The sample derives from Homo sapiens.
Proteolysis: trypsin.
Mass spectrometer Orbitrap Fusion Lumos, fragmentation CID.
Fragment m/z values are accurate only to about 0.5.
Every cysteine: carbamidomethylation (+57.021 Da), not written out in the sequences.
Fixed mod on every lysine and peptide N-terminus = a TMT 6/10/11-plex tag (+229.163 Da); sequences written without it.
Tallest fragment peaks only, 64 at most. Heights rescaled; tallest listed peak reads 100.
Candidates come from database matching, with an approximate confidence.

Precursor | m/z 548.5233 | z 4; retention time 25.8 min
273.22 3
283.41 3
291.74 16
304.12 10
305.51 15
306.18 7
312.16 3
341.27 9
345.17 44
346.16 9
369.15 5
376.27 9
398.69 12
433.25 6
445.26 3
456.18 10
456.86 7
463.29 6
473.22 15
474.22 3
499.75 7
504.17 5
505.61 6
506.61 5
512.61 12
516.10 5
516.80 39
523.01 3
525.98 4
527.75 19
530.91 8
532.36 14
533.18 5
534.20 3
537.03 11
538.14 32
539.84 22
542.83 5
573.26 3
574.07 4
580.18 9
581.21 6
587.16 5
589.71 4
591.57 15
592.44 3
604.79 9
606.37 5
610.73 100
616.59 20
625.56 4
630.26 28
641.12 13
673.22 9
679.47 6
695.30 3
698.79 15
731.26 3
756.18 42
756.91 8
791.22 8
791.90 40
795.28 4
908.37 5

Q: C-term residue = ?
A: Arginine [R].

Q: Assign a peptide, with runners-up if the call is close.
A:
  DQHADDVKEDFEER (firm, 99%)

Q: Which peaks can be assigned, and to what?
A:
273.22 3 n/a
283.41 3 n/a
291.74 16 n/a
304.12 10 y2
305.51 15 n/a
306.18 7 n/a
312.16 3 n/a
341.27 9 b4^2
345.17 44 b1
346.16 9 n/a
369.15 5 n/a
376.27 9 n/a
398.69 12 b5^2
433.25 6 y3
445.26 3 a2
456.18 10 b6^2 or b2-NH3
456.86 7 n/a
463.29 6 n/a
473.22 15 b2
474.22 3 b2 isotope
499.75 7 n/a
504.17 5 n/a
505.61 6 n/a
506.61 5 n/a
512.61 12 n/a
516.10 5 n/a
516.80 39 n/a
523.01 3 n/a
525.98 4 n/a
527.75 19 n/a
530.91 8 n/a
532.36 14 n/a
533.18 5 n/a
534.20 3 n/a
537.03 11 n/a
538.14 32 b10^3
539.84 22 n/a
542.83 5 n/a
573.26 3 n/a
574.07 4 n/a
580.18 9 y4
581.21 6 n/a
587.16 5 n/a
589.71 4 n/a
591.57 15 y7^2
592.44 3 n/a
604.79 9 n/a
606.37 5 n/a
610.73 100 n/a
616.59 20 y13^3
625.56 4 n/a
630.26 28 b12^3
641.12 13 y8^2
673.22 9 b13^3
679.47 6 n/a
695.30 3 y5
698.79 15 y9^2
731.26 3 n/a
756.18 42 y10^2
756.91 8 n/a
791.22 8 n/a
791.90 40 n/a
795.28 4 n/a
908.37 5 n/a

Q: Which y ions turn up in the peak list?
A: y2, y3, y4, y5, y7, y8, y9, y10 and y13.

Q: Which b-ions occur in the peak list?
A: b1, b2, b4, b5, b10, b12 and b13.